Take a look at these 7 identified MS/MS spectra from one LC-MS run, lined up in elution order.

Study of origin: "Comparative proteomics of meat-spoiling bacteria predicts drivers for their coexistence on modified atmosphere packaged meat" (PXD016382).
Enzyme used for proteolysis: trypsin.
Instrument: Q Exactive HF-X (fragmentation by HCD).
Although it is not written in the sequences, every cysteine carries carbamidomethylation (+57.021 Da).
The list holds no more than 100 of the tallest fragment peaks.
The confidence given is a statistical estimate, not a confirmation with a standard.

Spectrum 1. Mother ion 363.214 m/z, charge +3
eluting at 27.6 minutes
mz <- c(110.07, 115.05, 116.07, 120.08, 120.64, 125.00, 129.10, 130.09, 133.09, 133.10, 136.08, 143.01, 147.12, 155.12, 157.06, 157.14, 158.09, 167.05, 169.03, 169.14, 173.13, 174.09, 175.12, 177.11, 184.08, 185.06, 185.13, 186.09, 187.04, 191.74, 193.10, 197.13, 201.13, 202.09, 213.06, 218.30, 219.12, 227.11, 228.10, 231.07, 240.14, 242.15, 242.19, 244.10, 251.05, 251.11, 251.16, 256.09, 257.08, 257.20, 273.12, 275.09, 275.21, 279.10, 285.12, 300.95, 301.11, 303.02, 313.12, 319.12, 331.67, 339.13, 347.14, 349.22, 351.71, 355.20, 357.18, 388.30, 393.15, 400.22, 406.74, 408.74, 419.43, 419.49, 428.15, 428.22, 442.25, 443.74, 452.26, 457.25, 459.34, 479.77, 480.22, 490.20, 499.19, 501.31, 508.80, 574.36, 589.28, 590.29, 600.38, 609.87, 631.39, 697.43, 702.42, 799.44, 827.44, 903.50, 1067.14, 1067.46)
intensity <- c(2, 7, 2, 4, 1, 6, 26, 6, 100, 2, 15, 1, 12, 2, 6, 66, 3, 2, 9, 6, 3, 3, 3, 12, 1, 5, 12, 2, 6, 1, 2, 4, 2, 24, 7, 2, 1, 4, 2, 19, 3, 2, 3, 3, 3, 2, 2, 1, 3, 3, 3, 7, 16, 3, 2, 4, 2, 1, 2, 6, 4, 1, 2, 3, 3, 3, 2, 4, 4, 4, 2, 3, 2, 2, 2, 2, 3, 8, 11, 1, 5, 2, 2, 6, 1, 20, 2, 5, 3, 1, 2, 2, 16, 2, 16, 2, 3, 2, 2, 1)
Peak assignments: 129.10 -> y1-H2O; 130.09 -> y1-NH3; 147.12 -> y1; 157.14 -> a2; 185.13 -> b2; 244.10 -> internal AGD; 257.20 -> y2-H2O; 273.12 -> internal SNA; 275.21 -> y2; 351.71 -> y7++; 357.18 -> internal GDAL; 388.30 -> y3; 400.22 -> y8-NH3++; 408.74 -> y8++; 443.74 -> y9-NH3++; 452.26 -> y9++; 457.25 -> b5; 459.34 -> y4; 508.80 -> y10++; 574.36 -> y5; 631.39 -> y6; 702.42 -> y7; 799.44 -> y8-NH3; 903.50 -> y9
Assignment: AISNAGDALKK, very high, 99%
Mods: none
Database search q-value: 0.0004

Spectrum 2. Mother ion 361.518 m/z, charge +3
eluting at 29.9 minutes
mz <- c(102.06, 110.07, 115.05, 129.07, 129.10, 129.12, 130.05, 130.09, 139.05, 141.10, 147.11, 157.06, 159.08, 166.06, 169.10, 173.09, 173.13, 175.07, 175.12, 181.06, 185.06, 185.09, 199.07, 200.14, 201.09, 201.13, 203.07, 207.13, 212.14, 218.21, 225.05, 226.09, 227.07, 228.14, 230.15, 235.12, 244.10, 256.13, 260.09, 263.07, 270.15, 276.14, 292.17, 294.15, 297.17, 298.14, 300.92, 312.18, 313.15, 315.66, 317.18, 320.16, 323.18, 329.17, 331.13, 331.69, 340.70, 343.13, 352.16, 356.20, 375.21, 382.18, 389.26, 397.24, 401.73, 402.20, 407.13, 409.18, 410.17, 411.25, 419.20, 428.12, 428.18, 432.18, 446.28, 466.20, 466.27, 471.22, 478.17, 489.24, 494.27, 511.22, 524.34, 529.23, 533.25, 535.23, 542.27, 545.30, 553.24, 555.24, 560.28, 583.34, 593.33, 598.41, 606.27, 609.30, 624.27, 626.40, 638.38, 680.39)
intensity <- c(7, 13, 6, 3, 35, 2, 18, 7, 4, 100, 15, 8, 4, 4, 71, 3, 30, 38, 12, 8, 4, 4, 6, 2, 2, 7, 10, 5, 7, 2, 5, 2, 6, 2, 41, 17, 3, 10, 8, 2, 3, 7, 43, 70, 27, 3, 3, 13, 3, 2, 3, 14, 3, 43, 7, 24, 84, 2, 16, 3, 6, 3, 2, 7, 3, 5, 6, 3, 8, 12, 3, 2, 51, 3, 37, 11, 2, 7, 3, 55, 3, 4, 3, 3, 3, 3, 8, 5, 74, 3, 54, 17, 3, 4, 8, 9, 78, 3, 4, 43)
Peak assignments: 102.06 -> a1; 110.07 -> immonium H; 129.12 -> immonium R; 175.12 -> y1; 227.07 -> b2-H2O; 312.18 -> y2; 375.21 -> y6-H2O++; 411.25 -> y3; 524.34 -> y4; 638.38 -> y5
Assignment: EDAENLVHR, high, 90%
Mods: none
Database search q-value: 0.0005
Probably co-isolated: DSSIPHGTIR/3 at m/z 361.53, with 203.07 -> b2; 389.26 -> y3; 446.28 -> y4; 583.34 -> y5; 680.39 -> y6

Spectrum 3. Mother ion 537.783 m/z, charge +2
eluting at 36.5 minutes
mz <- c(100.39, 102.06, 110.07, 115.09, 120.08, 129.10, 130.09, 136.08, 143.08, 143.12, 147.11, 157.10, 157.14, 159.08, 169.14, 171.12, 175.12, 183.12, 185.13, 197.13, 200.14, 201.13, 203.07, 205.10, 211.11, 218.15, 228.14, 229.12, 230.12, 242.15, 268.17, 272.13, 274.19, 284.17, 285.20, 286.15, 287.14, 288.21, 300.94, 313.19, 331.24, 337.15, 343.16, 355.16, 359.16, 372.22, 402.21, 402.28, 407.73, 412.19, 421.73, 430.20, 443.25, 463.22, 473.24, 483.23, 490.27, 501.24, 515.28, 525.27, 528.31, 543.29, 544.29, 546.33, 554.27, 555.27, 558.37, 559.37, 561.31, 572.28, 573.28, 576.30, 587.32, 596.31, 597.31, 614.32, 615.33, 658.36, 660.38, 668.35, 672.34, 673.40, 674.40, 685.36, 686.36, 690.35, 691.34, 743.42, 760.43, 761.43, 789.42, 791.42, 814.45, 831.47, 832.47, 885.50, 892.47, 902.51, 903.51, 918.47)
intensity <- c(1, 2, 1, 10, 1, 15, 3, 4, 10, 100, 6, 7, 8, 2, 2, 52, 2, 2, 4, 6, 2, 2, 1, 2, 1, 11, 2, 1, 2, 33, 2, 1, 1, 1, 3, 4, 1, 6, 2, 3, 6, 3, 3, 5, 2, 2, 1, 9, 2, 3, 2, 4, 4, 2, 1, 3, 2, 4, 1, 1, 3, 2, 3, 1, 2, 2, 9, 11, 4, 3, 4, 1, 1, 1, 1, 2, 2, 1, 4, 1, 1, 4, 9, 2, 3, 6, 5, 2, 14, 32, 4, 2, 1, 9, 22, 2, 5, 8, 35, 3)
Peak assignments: 102.06 -> immonium E; 129.10 -> a2; 157.10 -> b2; 175.12 -> y1; 286.15 -> b3; 288.21 -> y2; 473.24 -> y4-NH3; 490.27 -> y4; 544.29 -> y5-NH3; 561.31 -> y5; 672.34 -> y6-H2O; 690.35 -> y6; 789.42 -> y7; 918.47 -> y8
Assignment: GVEVEASDLR, high, 90%
Mods: none
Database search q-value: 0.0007
Probably co-isolated: GIAASDGVAIAK/2 at m/z 536.81, with 147.11 -> y1; 171.12 -> b2; 218.15 -> y2; 242.15 -> b3; 313.19 -> b4; 331.24 -> y3; 402.28 -> y4; 558.37 -> y6; 572.28 -> b7; 673.40 -> y7; 760.43 -> y8; 831.47 -> y9; 902.51 -> y10

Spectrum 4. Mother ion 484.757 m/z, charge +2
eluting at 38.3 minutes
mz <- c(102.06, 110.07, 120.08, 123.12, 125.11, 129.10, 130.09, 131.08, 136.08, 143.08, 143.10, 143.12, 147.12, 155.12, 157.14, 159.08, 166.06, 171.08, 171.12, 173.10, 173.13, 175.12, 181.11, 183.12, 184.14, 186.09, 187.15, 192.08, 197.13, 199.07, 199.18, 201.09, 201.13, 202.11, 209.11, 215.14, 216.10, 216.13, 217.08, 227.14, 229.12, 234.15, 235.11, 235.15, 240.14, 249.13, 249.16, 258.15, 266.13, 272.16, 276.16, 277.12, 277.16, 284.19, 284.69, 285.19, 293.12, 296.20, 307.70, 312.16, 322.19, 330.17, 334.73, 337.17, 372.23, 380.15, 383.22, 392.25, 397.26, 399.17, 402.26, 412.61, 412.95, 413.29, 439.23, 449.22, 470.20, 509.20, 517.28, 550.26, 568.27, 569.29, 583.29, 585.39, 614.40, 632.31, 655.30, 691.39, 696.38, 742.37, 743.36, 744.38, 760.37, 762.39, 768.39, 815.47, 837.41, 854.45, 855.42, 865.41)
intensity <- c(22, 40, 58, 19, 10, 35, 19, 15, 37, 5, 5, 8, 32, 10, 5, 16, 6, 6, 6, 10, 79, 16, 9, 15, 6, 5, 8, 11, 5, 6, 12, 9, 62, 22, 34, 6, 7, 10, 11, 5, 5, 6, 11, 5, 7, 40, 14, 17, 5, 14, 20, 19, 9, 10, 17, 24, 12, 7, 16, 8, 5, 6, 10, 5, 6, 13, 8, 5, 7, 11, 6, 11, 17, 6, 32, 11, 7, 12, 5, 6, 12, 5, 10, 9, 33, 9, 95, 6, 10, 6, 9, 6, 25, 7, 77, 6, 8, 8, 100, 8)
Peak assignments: 102.06 -> immonium E; 129.10 -> y1-H2O; 130.09 -> y1-NH3; 136.08 -> immonium Y; 147.12 -> y1; 173.13 -> a2; 183.12 -> b2-H2O; 201.13 -> b2; 258.15 -> y2-H2O; 276.16 -> y2; 296.20 -> b3-H2O; 312.16 -> internal ISE-H2O; 330.17 -> internal ISE; 380.15 -> internal SEY; 439.23 -> y3; 509.20 -> internal SEYE; 550.26 -> y4-H2O; 568.27 -> y4; 655.30 -> y5; 768.39 -> y6; 837.41 -> y7-H2O; 855.42 -> y7
Assignment: LSISEYEK, very high, 99%
Mods: none
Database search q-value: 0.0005

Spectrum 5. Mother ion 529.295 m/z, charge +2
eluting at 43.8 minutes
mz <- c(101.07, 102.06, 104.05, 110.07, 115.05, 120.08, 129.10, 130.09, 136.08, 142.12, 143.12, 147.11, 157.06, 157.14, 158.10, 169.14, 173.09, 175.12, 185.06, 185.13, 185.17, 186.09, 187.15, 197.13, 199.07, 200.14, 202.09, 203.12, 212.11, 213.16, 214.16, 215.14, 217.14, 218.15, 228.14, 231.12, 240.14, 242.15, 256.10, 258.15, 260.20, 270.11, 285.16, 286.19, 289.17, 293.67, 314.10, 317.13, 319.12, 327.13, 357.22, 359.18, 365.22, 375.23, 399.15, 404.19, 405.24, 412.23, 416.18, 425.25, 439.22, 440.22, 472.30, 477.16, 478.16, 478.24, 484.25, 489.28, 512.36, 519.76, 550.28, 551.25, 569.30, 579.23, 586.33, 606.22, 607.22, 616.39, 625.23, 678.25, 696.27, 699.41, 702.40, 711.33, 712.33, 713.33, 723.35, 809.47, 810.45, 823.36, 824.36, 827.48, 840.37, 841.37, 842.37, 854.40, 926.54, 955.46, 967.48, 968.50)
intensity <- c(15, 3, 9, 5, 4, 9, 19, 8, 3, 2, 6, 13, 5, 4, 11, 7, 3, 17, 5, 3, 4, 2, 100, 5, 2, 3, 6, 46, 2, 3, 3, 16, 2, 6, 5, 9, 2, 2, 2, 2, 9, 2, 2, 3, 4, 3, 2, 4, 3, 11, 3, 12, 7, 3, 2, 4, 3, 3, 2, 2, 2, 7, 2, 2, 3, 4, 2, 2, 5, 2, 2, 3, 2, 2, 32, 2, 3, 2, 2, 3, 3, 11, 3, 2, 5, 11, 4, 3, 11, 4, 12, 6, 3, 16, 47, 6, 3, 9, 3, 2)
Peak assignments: 101.07 -> immonium Q; 104.05 -> immonium M; 129.10 -> y1-H2O; 130.09 -> y1-NH3; 147.11 -> y1; 203.12 -> a2; 231.12 -> b2; 260.20 -> y2; 293.67 -> y5++; 327.13 -> internal PND; 359.18 -> b3; 375.23 -> y3; 405.24 -> y7-H2O++; 440.22 -> internal LPND; 489.28 -> y4; 569.30 -> y5-NH3; 586.33 -> y5; 699.41 -> y6; 809.47 -> y7-H2O; 810.45 -> y7-NH3; 827.48 -> y7; 926.54 -> y8
Assignment: MVQLPNDLK, very high, 99%
Mods: none
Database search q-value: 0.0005

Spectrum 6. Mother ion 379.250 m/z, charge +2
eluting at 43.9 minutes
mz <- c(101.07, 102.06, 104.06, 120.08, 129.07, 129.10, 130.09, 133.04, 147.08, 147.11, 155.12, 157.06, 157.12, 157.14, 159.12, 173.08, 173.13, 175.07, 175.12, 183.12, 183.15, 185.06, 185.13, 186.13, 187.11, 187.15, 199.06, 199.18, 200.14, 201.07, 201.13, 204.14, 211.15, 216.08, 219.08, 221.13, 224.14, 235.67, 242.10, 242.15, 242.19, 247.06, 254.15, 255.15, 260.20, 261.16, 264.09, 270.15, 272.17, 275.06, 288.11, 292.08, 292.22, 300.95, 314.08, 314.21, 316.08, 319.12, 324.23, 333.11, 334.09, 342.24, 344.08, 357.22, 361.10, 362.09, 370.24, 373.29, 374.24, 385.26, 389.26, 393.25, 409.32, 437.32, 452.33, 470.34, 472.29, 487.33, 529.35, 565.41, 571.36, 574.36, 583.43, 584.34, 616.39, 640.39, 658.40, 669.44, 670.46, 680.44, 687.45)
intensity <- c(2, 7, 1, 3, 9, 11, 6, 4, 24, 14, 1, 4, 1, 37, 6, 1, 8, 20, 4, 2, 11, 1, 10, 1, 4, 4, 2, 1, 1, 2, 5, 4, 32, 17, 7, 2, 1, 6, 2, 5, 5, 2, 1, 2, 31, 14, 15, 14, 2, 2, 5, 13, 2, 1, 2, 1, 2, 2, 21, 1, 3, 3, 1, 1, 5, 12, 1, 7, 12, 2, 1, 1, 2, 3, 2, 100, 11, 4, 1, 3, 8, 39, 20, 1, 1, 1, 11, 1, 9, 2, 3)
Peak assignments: 129.10 -> y1-H2O; 130.09 -> y1-NH3; 147.08 -> a2; 147.11 -> y1; 157.06 -> b2-H2O; 175.07 -> b2; 235.67 -> y4++; 242.19 -> y2-H2O; 260.20 -> y2; 270.15 -> b3-H2O; 292.22 -> y5++; 324.23 -> internal IPL; 370.24 -> parent-H2O++; 373.29 -> y3; 437.32 -> internal IPLL; 470.34 -> y4; 583.43 -> y5; 670.46 -> y6
Assignment: SSIPLLK, high, 95%
Mods: none
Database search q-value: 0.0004

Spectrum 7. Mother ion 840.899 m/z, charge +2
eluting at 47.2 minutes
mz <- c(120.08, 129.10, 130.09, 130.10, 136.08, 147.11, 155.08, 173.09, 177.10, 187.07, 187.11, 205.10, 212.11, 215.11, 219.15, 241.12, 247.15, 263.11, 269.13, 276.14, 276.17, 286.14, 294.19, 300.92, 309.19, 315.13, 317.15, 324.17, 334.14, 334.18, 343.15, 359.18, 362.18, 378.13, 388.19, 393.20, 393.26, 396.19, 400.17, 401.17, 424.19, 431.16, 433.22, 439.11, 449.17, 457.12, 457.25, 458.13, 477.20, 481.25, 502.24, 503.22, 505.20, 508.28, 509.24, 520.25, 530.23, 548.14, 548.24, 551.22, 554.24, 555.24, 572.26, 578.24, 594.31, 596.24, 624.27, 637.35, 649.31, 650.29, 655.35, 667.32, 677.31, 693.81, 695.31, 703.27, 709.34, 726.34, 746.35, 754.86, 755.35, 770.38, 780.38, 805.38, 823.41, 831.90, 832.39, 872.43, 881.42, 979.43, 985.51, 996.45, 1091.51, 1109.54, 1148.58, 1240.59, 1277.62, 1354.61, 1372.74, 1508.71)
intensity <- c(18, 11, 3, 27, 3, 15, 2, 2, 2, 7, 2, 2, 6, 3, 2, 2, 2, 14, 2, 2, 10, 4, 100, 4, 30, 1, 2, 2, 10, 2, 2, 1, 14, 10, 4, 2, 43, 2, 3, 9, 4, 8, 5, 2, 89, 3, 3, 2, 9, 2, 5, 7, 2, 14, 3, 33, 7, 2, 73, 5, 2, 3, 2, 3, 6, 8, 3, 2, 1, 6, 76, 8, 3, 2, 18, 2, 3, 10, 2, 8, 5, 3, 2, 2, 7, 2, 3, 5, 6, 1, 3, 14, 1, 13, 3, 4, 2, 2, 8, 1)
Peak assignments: 120.08 -> immonium F; 129.10 -> y1-H2O; 130.09 -> y1-NH3; 136.08 -> immonium Y; 147.11 -> y1; 155.08 -> b2-H2O; 173.09 -> b2; 212.11 -> b3-H2O; 269.13 -> internal GPN; 276.17 -> y2-H2O; 294.19 -> y2; 343.15 -> internal PNM; 359.18 -> internal NMI; 400.17 -> internal GPNM; 424.19 -> b5-NH3; 457.25 -> y3; 554.24 -> b6-H2O; 555.24 -> b6-NH3; 572.26 -> b6; 594.31 -> y4; 709.34 -> y5; 726.34 -> y12++; 746.35 -> y13-NH3++; 754.86 -> y13++; 780.38 -> y6; 805.38 -> y14++; 831.90 -> parent-H2O++; 832.39 -> parent-NH3++; 881.42 -> y7; 979.43 -> y8-NH3; 996.45 -> y8; 1109.54 -> y9; 1240.59 -> y10; 1354.61 -> y11; 1508.71 -> y13
Assignment: ATGPNMIDTADHYFK, very high, 99%
Mods: none
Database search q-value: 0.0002